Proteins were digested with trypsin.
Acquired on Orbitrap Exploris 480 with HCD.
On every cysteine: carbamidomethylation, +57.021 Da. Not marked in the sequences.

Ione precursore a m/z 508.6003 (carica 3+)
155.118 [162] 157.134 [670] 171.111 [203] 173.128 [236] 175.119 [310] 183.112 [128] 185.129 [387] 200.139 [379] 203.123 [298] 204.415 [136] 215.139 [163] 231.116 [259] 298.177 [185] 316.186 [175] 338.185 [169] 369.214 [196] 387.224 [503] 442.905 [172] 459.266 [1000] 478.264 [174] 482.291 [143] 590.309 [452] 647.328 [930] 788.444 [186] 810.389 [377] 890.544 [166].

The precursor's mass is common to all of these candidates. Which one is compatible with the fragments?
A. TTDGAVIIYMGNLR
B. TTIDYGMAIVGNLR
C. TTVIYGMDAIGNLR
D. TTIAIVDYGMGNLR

D, i.e. TTIAIVDYGMGNLR. Matching the b and y ions to the spectrum gives 3 for A, 3 for B, 2 for C and 7 for D.

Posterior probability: 0.99
Annotation: 157.134 -> internal-IA-CO, 175.119 -> y1, 185.129 -> internal-IA, 215.139 -> internal-TI, 298.177 -> b3-H2O, 316.186 -> b3, 369.214 -> b4-H2O, 387.224 -> b4, 459.266 -> y4, 482.291 -> b5-H2O, 590.309 -> y5, 647.328 -> y6, 810.389 -> y7